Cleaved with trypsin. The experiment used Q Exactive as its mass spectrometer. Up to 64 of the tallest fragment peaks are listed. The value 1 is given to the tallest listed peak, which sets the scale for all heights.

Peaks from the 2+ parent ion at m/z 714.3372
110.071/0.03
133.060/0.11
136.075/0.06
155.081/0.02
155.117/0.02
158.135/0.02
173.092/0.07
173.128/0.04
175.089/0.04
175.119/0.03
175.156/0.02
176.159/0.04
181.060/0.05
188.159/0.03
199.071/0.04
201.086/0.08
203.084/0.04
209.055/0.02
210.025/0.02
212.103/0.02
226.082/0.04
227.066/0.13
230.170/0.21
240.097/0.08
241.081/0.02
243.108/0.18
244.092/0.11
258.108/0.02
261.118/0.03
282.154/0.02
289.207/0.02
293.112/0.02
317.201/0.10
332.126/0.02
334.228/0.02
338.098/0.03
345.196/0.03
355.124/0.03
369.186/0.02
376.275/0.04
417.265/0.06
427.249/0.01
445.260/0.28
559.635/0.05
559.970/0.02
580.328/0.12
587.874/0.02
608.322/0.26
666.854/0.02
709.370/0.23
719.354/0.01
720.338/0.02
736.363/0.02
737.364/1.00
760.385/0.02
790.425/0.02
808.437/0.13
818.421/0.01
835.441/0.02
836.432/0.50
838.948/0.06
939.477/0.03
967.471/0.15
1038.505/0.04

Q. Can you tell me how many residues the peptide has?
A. The peptide has 10 residues.

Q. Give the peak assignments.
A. 737.364 -> b4; 836.432 -> b5; 445.260 -> b2; 608.322 -> b3; 709.370 -> a4; 230.170 -> whole tag; 243.108 -> y2-H2O; 967.471 -> b6; 808.437 -> a5; 580.328 -> a3; 244.092 -> y2-NH3; 133.060 -> y1; 317.201 -> b1; 240.097 -> int(EQ-H2O); 201.086 -> int(AE); 173.092 -> int(AE-CO); 136.075 -> imm(Y); 417.265 -> a2; 1038.505 -> b7; 175.089 -> int(MA-CO); 203.084 -> int(MA); 261.118 -> y2; 939.477 -> a6; 289.207 -> a1; 258.108 -> int(EQ); 293.112 -> int(YE); 332.126 -> int(MAE); 720.338 -> b4-NH3; 427.249 -> b2-H2O; 818.421 -> b5-H2O; 719.354 -> b4-H2O

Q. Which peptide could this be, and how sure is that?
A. [TMT6plex]-SQYEVMAEQN
Estimated confidence: 0.99

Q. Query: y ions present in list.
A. y1 and y2.

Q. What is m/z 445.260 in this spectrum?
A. At m/z 445.260 the ion is b2, which denotes the first 2 residues (SQ), charge 1+.